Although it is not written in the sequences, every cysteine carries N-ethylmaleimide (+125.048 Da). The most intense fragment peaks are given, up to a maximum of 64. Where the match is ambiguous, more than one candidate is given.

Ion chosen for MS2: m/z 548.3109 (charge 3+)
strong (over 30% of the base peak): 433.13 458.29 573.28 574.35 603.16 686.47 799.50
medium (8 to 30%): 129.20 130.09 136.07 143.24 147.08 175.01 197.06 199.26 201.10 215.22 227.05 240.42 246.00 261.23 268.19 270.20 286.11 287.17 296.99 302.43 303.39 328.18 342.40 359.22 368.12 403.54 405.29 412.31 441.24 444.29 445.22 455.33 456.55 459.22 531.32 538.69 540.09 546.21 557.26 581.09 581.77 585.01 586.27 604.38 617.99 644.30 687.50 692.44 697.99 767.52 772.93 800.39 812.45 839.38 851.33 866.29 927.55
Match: [Acetyl]-NEFIGLQLLDVLAR (90%)
PTMs: acetylation on the N-terminus
Formula: C75H123N19O22
Error: +1.1 ppm
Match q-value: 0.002
Species: Homo sapiens
Observed mass: 1641.911 Da
Matched peaks: [(175.01, "y1"), (246.00, "y2"), (286.11, "b2"), (359.22, "y3"), (433.13, "b3"), (441.24, "y4-NH3"), (458.29, "y4"), (459.22, "y4 iso1"), (546.21, "b4"), (573.28, "y5"), (586.27, "b5-NH3"), (603.16, "b5"), (686.47, "y6"), (687.50, "y6 iso1"), (799.50, "y7"), (927.55, "y8")]

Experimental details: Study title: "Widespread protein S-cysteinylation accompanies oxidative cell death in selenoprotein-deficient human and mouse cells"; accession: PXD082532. The study's record names Homo sapiens and Mus musculus. Sample details: extract: in-gel tryptic digest. Proteins were digested with trypsin. How were the spectra acquired? On Orbitrap Fusion Lumos, using HCD. Low-resolution MS/MS; allow 0.5 m/z on fragment masses.